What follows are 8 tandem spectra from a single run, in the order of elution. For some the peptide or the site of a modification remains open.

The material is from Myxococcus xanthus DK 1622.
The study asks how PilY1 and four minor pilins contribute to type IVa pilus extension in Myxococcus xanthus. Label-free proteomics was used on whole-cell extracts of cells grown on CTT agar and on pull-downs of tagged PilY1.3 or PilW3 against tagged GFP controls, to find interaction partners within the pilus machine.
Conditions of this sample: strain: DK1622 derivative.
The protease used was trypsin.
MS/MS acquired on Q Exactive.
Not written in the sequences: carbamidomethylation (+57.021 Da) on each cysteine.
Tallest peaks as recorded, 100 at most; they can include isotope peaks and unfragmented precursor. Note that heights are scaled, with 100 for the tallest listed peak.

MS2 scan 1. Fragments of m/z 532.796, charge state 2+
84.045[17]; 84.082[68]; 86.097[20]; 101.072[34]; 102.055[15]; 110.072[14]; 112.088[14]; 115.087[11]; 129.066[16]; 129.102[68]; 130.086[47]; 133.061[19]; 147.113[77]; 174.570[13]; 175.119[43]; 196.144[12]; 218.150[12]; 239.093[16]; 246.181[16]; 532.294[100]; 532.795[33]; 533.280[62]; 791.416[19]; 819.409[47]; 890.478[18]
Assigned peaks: 84.05 = E-H2O immonium, 84.08 = K-NH3 immonium, 86.10 = L/I immonium, 102.06 = E immonium, 110.07 = H immonium, 112.09 = R-NH3 immonium, 175.12 = y1, 532.80 = prec++, 791.42 = b7, 890.48 = b8
Leading candidate: KLEPGEHVR (confidence 0.25) / YAERELRK (confidence 0.25)
Neutral mass: 1063.577 Da

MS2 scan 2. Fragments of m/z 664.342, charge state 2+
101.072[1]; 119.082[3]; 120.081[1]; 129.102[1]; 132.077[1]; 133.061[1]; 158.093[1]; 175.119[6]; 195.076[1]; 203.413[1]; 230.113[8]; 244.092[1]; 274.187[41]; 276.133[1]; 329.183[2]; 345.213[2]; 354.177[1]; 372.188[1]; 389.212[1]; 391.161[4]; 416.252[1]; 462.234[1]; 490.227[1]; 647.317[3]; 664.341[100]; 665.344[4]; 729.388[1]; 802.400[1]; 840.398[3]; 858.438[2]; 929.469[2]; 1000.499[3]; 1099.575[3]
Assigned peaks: no ion series assigned
Leading candidate: unknown
Neutral mass: 1326.669 Da

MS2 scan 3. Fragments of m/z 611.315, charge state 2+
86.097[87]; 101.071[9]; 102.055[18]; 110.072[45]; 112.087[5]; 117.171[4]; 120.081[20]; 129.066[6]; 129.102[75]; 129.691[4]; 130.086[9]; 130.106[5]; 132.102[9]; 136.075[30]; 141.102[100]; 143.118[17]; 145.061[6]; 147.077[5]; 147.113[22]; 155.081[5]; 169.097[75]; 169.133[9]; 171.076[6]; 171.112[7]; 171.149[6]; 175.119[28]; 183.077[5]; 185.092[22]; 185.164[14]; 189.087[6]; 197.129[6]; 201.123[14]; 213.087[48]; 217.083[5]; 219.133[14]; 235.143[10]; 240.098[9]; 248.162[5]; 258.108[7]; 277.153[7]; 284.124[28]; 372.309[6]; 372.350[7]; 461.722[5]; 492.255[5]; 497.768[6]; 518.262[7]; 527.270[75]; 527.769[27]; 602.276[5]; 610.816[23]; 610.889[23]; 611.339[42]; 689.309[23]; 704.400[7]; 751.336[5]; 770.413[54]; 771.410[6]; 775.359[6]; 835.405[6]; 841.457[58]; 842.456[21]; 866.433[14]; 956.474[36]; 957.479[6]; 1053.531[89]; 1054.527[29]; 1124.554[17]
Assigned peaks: 86.10 = L/I immonium, 112.09 = R-NH3 immonium, 132.10 = y1, 141.10 = a2, 145.06 = internal SG, 169.10 = b2, 185.09 = internal PS, 201.12 = y2-H2O, 213.09 = internal PD, 219.13 = y2, 284.12 = internal APD, 518.26 = y11-H2O++, 527.27 = y11++, 527.77 = y11++ iso1, 770.41 = y8, 771.41 = y8 iso1, 841.46 = y9, 842.46 = y9 iso1, 956.47 = y10, 957.48 = y10 iso1, 1053.53 = y11, 1054.53 = y11 iso1, 1124.55 = y12
Leading candidate: PAPDAPRPSGGSL (confidence 0.90)
Modifications: none
Neutral mass: 1220.615 Da

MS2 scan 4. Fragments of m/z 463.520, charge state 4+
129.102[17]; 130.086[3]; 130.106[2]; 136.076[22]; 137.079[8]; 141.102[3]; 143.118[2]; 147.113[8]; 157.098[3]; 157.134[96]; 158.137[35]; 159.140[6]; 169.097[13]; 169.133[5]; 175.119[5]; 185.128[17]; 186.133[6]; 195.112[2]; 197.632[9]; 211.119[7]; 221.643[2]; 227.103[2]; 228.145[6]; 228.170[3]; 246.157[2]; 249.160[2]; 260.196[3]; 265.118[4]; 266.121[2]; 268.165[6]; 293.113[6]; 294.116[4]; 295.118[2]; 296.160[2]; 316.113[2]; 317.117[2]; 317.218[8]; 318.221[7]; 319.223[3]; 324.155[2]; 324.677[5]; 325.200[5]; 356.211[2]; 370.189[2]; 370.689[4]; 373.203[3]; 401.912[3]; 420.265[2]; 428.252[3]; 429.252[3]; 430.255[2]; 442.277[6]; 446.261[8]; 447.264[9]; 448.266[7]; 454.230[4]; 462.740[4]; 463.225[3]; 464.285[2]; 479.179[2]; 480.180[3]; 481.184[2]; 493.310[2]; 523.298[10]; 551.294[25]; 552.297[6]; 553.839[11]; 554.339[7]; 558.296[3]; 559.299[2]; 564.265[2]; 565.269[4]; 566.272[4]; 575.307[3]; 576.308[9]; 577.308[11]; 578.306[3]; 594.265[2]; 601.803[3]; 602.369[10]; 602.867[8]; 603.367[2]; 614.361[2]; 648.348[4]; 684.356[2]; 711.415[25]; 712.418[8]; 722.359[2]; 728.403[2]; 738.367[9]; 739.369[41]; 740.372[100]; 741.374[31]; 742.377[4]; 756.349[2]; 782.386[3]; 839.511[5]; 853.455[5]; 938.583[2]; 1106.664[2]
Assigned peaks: 175.12 = y1, 211.12 = b2-NH3, 221.64 = y4++, 228.15 = b2, 246.16 = y2, 268.17 = internal PAV, 324.16 = internal PPE, 324.68 = b6++, 325.20 = b3, 356.21 = y7++, 373.20 = b7++, 401.91 = y12+++, 442.28 = y4, 493.31 = internal PPAVK, 523.30 = a5, 551.29 = b5, 552.30 = b5 iso1, 553.84 = y11++, 554.34 = y11++ iso1, 602.37 = y12++, 602.87 = y12++ iso1, 603.37 = y12++ iso2, 614.36 = y6, 648.35 = b6, 711.42 = y7, 712.42 = y7 iso1, 839.51 = y8, 938.58 = y9, 1106.66 = y11
Leading candidate: ARPPEPPPAVKPATPVAR (confidence 0.90)
Modifications: none
Neutral mass: 1850.051 Da

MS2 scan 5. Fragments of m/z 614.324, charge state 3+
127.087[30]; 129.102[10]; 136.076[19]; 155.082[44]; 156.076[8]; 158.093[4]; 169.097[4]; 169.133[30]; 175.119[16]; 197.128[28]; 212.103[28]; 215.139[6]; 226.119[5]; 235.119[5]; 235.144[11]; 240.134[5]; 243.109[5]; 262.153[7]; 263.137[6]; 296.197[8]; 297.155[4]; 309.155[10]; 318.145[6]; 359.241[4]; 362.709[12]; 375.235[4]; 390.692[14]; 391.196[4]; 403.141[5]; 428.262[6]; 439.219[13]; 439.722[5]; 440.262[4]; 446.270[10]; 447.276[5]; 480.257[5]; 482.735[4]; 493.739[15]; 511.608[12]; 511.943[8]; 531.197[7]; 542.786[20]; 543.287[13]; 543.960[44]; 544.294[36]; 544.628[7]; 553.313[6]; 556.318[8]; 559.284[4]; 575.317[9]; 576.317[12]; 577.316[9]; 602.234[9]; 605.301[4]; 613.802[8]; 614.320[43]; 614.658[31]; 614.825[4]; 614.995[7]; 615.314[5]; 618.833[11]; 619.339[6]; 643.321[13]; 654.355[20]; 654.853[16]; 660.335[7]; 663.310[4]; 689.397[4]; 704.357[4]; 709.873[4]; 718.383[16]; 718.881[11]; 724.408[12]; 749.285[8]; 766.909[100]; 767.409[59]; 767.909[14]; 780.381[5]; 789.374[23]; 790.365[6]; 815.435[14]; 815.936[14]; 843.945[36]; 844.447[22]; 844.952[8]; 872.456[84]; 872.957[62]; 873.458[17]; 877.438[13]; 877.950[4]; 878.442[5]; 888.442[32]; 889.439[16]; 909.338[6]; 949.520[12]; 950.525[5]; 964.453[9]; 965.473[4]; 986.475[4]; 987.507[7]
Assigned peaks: 127.09 = a2, 155.08 = b2, 158.09 = y1-NH3, 169.10 = internal AP, 169.13 = internal PV-CO, 175.12 = y1, 197.13 = internal PV, 212.10 = b3, 226.12 = internal PQ, 240.13 = internal APA, 297.16 = internal PQA, 309.16 = b4, 362.71 = y8++, 428.26 = y4, 543.96 = y17+++, 544.29 = y17+++ iso1, 544.63 = y17+++ iso2, 553.31 = y12++, 556.32 = y6, 559.28 = b12++, 605.30 = b7, 614.32 = prec+++, 614.66 = prec+++ iso1, 615.00 = prec+++ iso2, 618.83 = y13++, 619.34 = y13++ iso1, 643.32 = b14++, 654.36 = y14++, 654.85 = y14++ iso1, 709.87 = y15-NH3++, 718.38 = y15++, 718.88 = y15++ iso1, 724.41 = y8, 766.91 = y16++, 767.41 = y16++ iso1, 767.91 = y16++ iso2, 815.44 = y17++, 815.94 = y17++ iso1, 843.95 = y18++, 844.45 = y18++ iso1, 844.95 = y18++ iso2, 872.46 = y19++, 872.96 = y19++ iso1, 873.46 = y19++ iso2, 949.52 = y11, 950.53 = y11 iso1
Leading candidate: PGGPPQAMRPGAPAGAPVGR (confidence 0.90)
Modifications: none
Neutral mass: 1839.950 Da
Probable co-eluting peptide: KGQYVITGGNDEEAISR (3+), giving 262.15 = y2, 375.24 = y3, 446.27 = y4, 575.32 = y5, 576.32 = b5, 689.40 = b6, 704.36 = y6

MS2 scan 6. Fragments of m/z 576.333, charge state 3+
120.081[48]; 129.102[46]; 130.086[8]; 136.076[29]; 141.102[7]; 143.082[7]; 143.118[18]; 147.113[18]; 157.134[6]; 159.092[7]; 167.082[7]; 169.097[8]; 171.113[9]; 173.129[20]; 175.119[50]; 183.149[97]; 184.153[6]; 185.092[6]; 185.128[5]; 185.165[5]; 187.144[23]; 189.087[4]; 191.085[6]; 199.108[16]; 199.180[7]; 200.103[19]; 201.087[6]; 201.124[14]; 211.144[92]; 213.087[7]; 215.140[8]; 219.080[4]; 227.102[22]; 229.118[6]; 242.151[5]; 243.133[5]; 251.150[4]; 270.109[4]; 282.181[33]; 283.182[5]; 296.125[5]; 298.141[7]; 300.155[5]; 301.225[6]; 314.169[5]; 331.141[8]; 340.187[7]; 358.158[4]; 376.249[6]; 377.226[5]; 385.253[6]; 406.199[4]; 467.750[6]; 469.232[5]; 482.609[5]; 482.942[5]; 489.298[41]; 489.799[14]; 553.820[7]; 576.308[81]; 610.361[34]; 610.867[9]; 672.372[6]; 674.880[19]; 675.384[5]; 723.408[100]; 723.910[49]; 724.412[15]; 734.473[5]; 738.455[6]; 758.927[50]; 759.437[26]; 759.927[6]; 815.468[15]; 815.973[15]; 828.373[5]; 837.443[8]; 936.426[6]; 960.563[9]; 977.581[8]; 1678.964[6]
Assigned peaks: 141.10 = internal AP-CO, 157.13 = internal LA-CO, 169.10 = internal AP, 175.12 = y1, 183.15 = a2, 184.15 = a2 iso1, 185.13 = internal LA, 199.11 = internal PE-CO, 211.14 = b2, 215.14 = internal EL-CO, 227.10 = internal PE, 243.13 = internal EL, 282.18 = b3, 283.18 = b3 iso1, 298.14 = internal APE, 340.19 = internal PEL, 376.25 = y6++, 385.25 = y3, 469.23 = internal PELE, 482.61 = y12+++, 482.94 = y12+++ iso1, 489.30 = y8++, 489.80 = y8++ iso1, 553.82 = y9++, 610.36 = y10++, 610.87 = y10++ iso1, 674.88 = y11++, 675.38 = y11++ iso1, 723.41 = y12++, 723.91 = y12++ iso1, 724.41 = y12++ iso2, 734.47 = y6-NH3, 758.93 = y13++, 815.47 = y14++, 815.97 = y14++ iso1, 960.56 = y8-NH3, 977.58 = y8
Leading candidate: PLAPELEPEPIRPLR (confidence 0.90)
Modifications: none
Neutral mass: 1725.977 Da

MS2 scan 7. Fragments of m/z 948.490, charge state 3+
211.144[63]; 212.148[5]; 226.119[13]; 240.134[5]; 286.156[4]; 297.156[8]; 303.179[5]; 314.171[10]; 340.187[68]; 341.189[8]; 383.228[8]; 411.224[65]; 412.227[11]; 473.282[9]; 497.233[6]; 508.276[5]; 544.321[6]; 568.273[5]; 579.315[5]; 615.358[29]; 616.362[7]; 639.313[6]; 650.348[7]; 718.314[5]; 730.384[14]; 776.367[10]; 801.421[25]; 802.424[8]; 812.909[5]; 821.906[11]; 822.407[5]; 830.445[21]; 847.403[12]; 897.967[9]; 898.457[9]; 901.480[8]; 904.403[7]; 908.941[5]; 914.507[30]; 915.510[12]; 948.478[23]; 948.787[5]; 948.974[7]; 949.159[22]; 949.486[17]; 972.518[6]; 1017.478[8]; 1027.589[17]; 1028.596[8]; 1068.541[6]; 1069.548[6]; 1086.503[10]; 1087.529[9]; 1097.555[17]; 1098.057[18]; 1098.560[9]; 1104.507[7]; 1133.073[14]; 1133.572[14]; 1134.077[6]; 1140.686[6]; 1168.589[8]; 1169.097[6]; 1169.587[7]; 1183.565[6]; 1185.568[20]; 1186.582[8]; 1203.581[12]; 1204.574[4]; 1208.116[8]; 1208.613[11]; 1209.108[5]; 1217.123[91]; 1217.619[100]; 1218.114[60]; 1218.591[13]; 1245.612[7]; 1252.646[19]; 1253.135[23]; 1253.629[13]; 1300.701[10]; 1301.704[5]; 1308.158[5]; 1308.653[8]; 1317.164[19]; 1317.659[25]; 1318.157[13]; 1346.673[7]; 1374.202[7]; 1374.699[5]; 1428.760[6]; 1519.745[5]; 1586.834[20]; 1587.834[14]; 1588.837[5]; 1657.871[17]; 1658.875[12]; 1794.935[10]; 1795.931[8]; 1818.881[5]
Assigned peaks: 211.14 = b2, 212.15 = b2 iso1, 240.13 = internal APA, 286.16 = y3-NH3, 297.16 = internal PAAG, 303.18 = y3, 314.17 = internal LEA, 340.19 = b3, 341.19 = b3 iso1, 383.23 = a4, 411.22 = b4, 412.23 = b4 iso1, 473.28 = y5, 497.23 = internal PAAGAE, 508.28 = b5, 544.32 = y6, 579.32 = b6, 615.36 = y7, 616.36 = y7 iso1, 650.35 = b7, 730.38 = y8, 801.42 = y9, 802.42 = y9 iso1, 897.97 = y18++, 908.94 = b19++, 914.51 = y10, 915.51 = y10 iso1, 1027.59 = y11, 1028.60 = y11 iso1, 1097.56 = y23++, 1098.06 = y23++ iso1, 1098.56 = y23++ iso2, 1133.07 = y24++, 1133.57 = y24++ iso1, 1134.08 = y24++ iso2, 1140.69 = y12, 1168.59 = y25++, 1169.10 = y25++ iso1, 1208.12 = y26-H2O++, 1208.61 = y26-H2O++ iso1, 1209.11 = y26-H2O++ iso2, 1217.12 = y26++, 1217.62 = y26++ iso1, 1218.11 = y26++ iso2, 1252.65 = y27++, 1300.70 = y13, 1301.70 = y13 iso1, 1308.16 = y28-H2O++, 1308.65 = y28-H2O++ iso1, 1317.16 = y28++, 1317.66 = y28++ iso1, 1318.16 = y28++ iso2, 1428.76 = y14, 1586.83 = y16, 1587.83 = y16 iso1, 1588.84 = y16 iso2, 1657.87 = y17, 1658.88 = y17 iso1, 1794.94 = y18, 1795.93 = y18 iso1
Leading candidate: PLEAPAAGAEAAHAGTQCLILADAAGLGAR (confidence 0.90)
Modifications: only the fixed ones
Neutral mass: 2842.448 Da
Probable co-eluting peptide: TASTHGYWLSVPQATGTDAAPVMDQLK (3+), giving 718.31 = b7, 830.45 = y7, 901.48 = y8, 972.52 = y9, 1017.48 = b9, 1104.51 = b10, 1203.58 = b11, 1245.61 = y12

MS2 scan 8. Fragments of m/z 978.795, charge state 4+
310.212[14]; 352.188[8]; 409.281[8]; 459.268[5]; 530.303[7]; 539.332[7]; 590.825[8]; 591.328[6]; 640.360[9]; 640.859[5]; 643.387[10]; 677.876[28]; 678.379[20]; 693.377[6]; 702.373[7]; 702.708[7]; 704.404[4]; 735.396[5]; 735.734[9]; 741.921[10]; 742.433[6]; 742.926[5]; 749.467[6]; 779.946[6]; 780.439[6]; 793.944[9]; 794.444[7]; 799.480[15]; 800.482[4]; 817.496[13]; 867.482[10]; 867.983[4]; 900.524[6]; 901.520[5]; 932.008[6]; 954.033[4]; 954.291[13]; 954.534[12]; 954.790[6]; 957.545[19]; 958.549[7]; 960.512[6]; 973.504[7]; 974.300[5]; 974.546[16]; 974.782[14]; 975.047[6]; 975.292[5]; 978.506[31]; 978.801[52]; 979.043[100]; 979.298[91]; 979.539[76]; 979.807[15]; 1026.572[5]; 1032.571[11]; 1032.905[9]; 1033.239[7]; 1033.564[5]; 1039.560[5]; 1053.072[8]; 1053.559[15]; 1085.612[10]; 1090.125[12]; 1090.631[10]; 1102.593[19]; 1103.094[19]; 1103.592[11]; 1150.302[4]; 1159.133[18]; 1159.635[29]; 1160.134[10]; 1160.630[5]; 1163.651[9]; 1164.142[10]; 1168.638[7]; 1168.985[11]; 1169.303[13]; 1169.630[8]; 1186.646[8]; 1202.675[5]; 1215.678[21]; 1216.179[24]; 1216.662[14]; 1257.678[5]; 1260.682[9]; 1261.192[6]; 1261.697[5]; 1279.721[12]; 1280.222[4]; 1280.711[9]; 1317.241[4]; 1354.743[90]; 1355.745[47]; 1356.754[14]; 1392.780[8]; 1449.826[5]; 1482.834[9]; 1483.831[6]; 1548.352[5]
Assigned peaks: 310.21 = b3, 409.28 = b4, 459.27 = y5, 530.30 = y6, 590.83 = b11++, 591.33 = b11++ iso1, 640.36 = b12++, 640.86 = b12++ iso1, 643.39 = y7, 677.88 = y15++, 678.38 = y15++ iso1, 702.37 = b20+++, 702.71 = b20+++ iso1, 704.40 = b7, 735.40 = b21+++, 735.73 = b21+++ iso1, 741.92 = y16++, 793.94 = b15++, 794.44 = b15++ iso1, 799.48 = y9, 800.48 = y9 iso1, 817.50 = b8, 867.48 = b16++, 867.98 = b16++ iso1, 900.52 = y10, 901.52 = y10 iso1, 954.03 = y38++++, 954.29 = y38++++ iso1, 954.53 = y29+++, 957.55 = y11, 958.55 = y11 iso1, 974.30 = prec-H2O++++, 974.55 = prec-NH3++++, 978.80 = prec++++, 1032.57 = y31+++, 1032.91 = y31+++ iso1, 1033.24 = y31+++ iso2, 1033.56 = y31+++ iso3, 1053.07 = b20++, 1085.61 = y12, 1090.13 = y23++, 1090.63 = y23++ iso1, 1102.59 = b21++, 1103.09 = b21++ iso1, 1103.59 = b21++ iso2, 1159.13 = b22++, 1159.64 = b22++ iso1, 1160.13 = b22++ iso2, 1160.63 = b22++ iso3, 1163.65 = y24++, 1168.64 = y35+++, 1186.65 = y13, 1215.68 = b23++, 1216.18 = b23++ iso1, 1257.68 = y14, 1260.68 = y26++, 1261.19 = y26++ iso1, 1261.70 = y26++ iso2, 1279.72 = b12, 1317.24 = y27++, 1354.74 = y15, 1355.75 = y15 iso1, 1356.75 = y15 iso2, 1392.78 = b13, 1449.83 = b14, 1482.83 = y16, 1483.83 = y16 iso1, 1548.35 = y31++
Leading candidate: VPLVGHTIPHEVLGHFGAGWVLLKPATQGTGVIAGGAVR (confidence 0.90)
Modifications: none
Neutral mass: 3911.151 Da